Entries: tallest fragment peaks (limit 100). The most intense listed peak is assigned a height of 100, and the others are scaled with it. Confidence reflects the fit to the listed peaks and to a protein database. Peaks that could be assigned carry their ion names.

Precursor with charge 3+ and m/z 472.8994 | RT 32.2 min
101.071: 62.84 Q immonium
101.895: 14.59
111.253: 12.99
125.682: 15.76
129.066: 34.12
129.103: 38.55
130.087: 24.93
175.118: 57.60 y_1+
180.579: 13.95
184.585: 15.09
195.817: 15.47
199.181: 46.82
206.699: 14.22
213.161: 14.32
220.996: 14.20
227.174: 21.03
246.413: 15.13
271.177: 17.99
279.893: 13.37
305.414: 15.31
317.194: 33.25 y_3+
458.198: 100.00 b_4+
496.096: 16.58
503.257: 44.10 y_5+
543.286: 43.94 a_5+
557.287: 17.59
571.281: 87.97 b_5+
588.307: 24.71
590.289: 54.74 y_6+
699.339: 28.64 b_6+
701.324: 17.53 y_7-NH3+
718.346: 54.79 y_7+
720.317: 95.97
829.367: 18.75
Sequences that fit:
1. REDGLQQSGEAAR, 99%
Mods: none
Molecular formula: C55H93N21O23
Monoisotopic mass: 1415.6753 Da
Intensity explained: 52%
Bonds covered: 7 of 12
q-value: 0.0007
Protein's organism: Physcomitrium patens

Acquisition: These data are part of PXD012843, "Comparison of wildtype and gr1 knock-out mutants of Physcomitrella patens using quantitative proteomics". Source species: Physcomitrium patens. Digestion protease: trypsin. MS/MS on Q Exactive, fragmentation by HCD.